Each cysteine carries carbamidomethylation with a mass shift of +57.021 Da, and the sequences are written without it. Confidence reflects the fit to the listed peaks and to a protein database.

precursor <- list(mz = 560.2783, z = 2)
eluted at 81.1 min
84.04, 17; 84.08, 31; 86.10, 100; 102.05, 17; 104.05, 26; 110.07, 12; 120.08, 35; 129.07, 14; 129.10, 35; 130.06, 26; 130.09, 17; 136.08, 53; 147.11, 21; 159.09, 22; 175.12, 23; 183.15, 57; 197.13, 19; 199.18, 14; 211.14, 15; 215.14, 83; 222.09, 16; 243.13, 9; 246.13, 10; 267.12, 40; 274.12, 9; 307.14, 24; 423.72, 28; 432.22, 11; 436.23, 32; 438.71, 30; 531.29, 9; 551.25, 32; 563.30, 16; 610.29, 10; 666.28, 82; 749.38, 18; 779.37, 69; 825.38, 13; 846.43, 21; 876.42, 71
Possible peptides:
  WSPWSETVK: very likely
Molecular formula: C53H74N12O15 | Precursor mass error: +2.1 ppm | Source protein: lysophospholipase (MEDL_19568, A0A8S3REG6) | Residues: 563-571 | Protein's organism: Mytilus edulis | Precursor neutral mass: 1118.542 Da | Residues whose order the peaks leave open: W1-S2, S5-V8
Identified fragments:
84.04: imm. E-H2O
84.08: imm. K-NH3
102.05: imm. E
129.10: y1-H2O
130.09: y1-NH3
147.11: y1
159.09: imm. W
274.12: b2
423.72: y7^2
563.30: y5
749.38: y6
846.43: y7
Likely co-fragmented peptide: EIPLDDNFR [z=2] - y1 175.12, b2 243.13, y3 436.23, y4 551.25, y5 666.28, y6 779.37, y7 876.42

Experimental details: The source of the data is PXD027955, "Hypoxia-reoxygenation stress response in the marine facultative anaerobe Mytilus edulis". Origin (species): Mytilus edulis. Recorded for this sample: material: digestive gland mitochondria; extract: phosphoprotein enrichment; treatment: hypoxia-reoxygenation (10 min anoxia, 15 min reoxygenation). Cleavage enzyme: trypsin. The peptides were measured on Q Exactive.